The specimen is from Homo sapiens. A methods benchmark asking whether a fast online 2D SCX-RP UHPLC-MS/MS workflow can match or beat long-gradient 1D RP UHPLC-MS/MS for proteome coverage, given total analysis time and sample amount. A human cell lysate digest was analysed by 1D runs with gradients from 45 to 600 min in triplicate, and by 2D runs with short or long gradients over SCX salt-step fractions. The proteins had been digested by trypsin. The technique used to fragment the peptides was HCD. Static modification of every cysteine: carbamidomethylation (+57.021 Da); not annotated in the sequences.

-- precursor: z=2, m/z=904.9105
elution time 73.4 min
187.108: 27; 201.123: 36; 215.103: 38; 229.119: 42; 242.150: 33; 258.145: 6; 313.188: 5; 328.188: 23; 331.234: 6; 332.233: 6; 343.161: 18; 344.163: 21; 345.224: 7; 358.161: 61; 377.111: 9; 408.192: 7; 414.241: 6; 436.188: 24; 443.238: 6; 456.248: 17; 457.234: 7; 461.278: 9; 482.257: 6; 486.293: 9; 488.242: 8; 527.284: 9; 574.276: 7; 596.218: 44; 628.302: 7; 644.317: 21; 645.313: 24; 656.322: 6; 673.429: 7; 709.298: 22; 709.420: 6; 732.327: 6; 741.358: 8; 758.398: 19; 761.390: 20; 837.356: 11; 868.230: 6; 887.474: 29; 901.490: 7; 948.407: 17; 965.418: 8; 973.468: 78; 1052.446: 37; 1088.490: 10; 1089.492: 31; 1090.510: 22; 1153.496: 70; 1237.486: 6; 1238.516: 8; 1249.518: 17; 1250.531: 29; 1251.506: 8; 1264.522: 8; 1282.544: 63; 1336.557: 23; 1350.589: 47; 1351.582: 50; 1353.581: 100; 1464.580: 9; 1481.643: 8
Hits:
1. DVLQAETSQQLCCQ(deam)K, 0.99
Modified residues: deamidation on Q14; Formula: C72H121N21O29S2; Share of listed intensity explained: 45%; Observed mass: 1807.806 Da; Residues the ladder does not order: D1-V2, C13-K15
Fragment matches:
187.108 → a2
215.103 → b2
242.150 → LQ internal
258.145 → y2-H2O
313.188 → LQA internal
328.188 → b3
436.188 → y3
456.248 → b4
527.284 → b5
596.218 → y4
656.322 → b6
709.298 → y5
732.327 → y12-H2O++
837.356 → y6
948.407 → y7-NH3
965.418 → y7
1052.446 → y8
1153.496 → y9
1264.522 → y10-H2O
1282.544 → y10
1336.557 → y11-NH3
1353.581 → y11
1481.643 → y12